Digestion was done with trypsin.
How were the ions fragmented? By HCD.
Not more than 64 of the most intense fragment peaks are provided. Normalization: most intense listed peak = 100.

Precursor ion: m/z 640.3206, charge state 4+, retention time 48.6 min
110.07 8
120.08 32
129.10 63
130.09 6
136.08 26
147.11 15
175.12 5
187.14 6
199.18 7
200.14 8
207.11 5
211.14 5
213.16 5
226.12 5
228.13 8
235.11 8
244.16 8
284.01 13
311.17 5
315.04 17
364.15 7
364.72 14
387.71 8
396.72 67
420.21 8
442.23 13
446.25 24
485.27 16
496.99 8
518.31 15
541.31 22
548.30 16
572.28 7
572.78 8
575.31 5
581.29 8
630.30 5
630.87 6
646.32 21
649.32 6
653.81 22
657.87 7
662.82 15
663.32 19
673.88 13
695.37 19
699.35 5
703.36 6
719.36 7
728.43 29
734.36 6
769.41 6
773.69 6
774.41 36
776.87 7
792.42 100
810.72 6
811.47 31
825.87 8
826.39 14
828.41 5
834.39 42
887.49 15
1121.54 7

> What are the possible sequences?
1) KLGADFHGTFSYLDDVPFKTGDK (confident)

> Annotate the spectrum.
147.11 (y1), 420.21 (y4), 548.30 (y5), 695.37 (y6), 792.42 (y7), 396.72 (y7(2+)), 446.25 (y8(2+)), 1121.54 (y10), 699.35 (y12(2+)), 810.72 (y22(3+)), 485.27 (b5), 769.41 (b7), 581.29 (b11(2+)), 662.82 (b12(2+)), 719.36 (b13(2+)), 776.87 (b14(2+)), 834.39 (b15(2+)), 129.10 (y1-H2O), 130.09 (y1-NH3), 774.41 (y7-H2O), 387.71 (y7-H2O(2+)), 734.36 (y13-NH3(2+)), 572.28 (b11-H2O(2+)), 572.78 (b11-NH3(2+)), 653.81 (b12-H2O(2+)), 825.87 (b15-NH3(2+)), 207.11 (int. FS-CO), 235.11 (int. FS), 646.32 (int. PFKTGD), 110.07 (H immonium), 120.08 (F immonium), 136.08 (Y immonium), 663.32 (b12(2+) iso1)

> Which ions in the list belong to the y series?
y1, y4, y5, y6, y7, y8, y10, y12 and y22.